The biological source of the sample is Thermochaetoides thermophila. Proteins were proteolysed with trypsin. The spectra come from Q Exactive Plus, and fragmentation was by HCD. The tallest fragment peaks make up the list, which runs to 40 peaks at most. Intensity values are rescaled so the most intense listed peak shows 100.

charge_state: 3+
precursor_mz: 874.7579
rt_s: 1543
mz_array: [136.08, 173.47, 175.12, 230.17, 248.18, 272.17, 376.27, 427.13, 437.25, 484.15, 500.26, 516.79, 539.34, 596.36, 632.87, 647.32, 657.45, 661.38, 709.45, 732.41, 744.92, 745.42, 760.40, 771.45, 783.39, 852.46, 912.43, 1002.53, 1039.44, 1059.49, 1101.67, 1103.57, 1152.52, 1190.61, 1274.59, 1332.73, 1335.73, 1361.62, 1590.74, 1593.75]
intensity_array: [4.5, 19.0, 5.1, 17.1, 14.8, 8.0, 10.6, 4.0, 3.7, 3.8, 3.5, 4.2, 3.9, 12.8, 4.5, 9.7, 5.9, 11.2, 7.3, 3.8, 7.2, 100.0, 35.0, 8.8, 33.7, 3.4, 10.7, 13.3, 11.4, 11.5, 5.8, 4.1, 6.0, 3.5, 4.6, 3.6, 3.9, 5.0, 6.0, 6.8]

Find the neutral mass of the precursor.
Computed: 2621.252 Da. Method: (m/z − 1.00728) × 3.

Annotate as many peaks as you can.
175.12  y1+
272.17  y2+
500.26  y4+
783.39  y6+
912.43  y7+
1059.49  y8+
1274.59  y10+
1361.62  y11+
647.32  b5+
760.40  b6+
1002.53  b8+
1103.57  b9+
1190.61  b10+
732.41  a6+
230.17  whole tag

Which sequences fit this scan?
* [TMT6plex]-EGSSGLIETSASSQFEPWNNPR | 99%

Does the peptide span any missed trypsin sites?
Zero missed sites.

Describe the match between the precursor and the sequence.
The expected m/z is 874.7593, making the error -1.6 ppm.

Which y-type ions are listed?
y1, y2, y4, y6, y7, y8, y10 and y11.

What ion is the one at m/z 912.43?
That's y7+ at m/z 912.43, in other words the last 7 residues (EPWNNPR), charge 1+.